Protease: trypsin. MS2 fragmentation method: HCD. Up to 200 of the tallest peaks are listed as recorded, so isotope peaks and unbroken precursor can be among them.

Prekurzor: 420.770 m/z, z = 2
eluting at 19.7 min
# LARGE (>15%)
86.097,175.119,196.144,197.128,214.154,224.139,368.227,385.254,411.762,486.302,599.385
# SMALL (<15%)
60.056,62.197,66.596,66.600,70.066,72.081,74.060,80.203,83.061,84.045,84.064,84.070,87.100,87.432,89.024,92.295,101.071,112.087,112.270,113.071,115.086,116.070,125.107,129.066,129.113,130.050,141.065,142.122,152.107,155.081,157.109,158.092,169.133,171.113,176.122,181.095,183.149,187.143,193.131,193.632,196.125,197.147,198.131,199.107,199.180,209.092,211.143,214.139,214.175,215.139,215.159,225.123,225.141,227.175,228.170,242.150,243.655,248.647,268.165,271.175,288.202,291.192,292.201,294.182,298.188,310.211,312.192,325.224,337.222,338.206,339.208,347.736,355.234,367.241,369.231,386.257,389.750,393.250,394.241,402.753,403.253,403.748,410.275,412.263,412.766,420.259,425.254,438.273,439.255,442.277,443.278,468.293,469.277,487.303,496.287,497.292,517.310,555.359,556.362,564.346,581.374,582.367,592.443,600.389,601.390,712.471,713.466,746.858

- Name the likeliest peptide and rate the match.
  #1 QLLTPLR (99%)

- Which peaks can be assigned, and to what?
  70.07 Imm-P; 74.06 Imm-T; 84.05 Imm-Q-17; 86.10 Imm-L/I; 87.10 Imm-L/I iso1; 101.07 a1; 112.09 Imm-R-17; 129.11 Imm-R; 157.11 y1-18; 158.09 y1-17; 171.11 int. TP-28; 175.12 y1; 176.12 y1 iso1; 181.10 int. TP-18; 183.15 int. PL-28; 187.14 int. LT-28; 197.13 int. LT-18; 198.13 int. LT-18 iso1; 199.11 int. TP; 199.18 int. LL-28; 211.14 int. PL; 214.15 a2; 215.14 int. LT; 215.16 a2 iso1; 224.14 b2-18; 225.12 b2-17; 225.14 b2-18 iso1; 227.18 int. LL; 242.15 b2; 243.66 y4^2+; 271.18 y2-17; 288.20 y2; 291.19 y5-18^2+; 294.18 int. LTP-18; 312.19 int. LTP; 337.22 b3-18; 338.21 b3-17; 339.21 b3-17 iso1; 347.74 y6-18^2+; 355.23 b3; 367.24 y3-18; 368.23 y3-17; 369.23 y3-17 iso1; 385.25 y3; 386.26 y3 iso1; 411.76 p-18^2+; 412.26 p-18^2+ iso1; 412.77 p-18^2+ iso2; 438.27 b4-18; 439.26 b4-17; 468.29 y4-18; 469.28 y4-17; 486.30 y4; 487.30 y4 iso1; 581.37 y5-18; 599.39 y5; 600.39 y5 iso1; 601.39 y5 iso2; 712.47 y6